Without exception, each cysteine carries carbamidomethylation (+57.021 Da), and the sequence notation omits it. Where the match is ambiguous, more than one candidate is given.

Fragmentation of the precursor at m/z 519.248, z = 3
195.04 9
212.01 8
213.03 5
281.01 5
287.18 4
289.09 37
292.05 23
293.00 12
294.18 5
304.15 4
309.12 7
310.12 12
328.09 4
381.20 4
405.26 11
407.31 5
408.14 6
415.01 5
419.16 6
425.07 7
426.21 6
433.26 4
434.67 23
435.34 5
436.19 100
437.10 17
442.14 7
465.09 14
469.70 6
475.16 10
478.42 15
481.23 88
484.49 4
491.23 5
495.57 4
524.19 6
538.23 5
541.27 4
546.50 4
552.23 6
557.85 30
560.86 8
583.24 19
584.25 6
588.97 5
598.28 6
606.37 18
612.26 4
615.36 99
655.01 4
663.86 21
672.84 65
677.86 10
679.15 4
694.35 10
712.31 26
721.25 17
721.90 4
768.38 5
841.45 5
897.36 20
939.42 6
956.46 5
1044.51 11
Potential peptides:
1. NPDDVFREFFGGR [firm]
Matched intensity: 75% | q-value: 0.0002 | Measured neutral mass: 1554.722 Da | Order not fixed by the main ion series: G11-R13
Peak assignments: b2-NH3+ (195.04); b2+ (212.01); y3+ (289.09); y5++ (292.05); b3-H2O+ (309.12); b3-NH3+ (310.12); y4-NH3+ (419.16); b4-NH3+ (425.07); y7++ (434.67); y4+ (436.19); y4+ isotope (437.10); b4+ (442.14); b8-H2O++ (478.42); y12+++ (481.23); b5-NH3+ (524.19); b5+ (541.27); y9++ (557.85); b9++ (560.86); y5+ (583.24); y5+ isotope (584.25); y10-H2O++ (606.37); y10++ (615.36); y11-H2O++ (663.86); y11++ (672.84); y6-H2O+ (694.35); y6+ (712.31); y12++ (721.25)

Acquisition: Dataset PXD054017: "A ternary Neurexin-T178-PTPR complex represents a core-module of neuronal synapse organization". Organisms in this study: Mus musculus and Rattus norvegicus. Conditions of this sample: material: brain membrane fraction; treatment: affinity purification with anti-NRX1A; method: Orbitrap Elite, CID top10. Proteins were proteolysed with trypsin. Expect fragment mass errors of up to 0.5 m/z.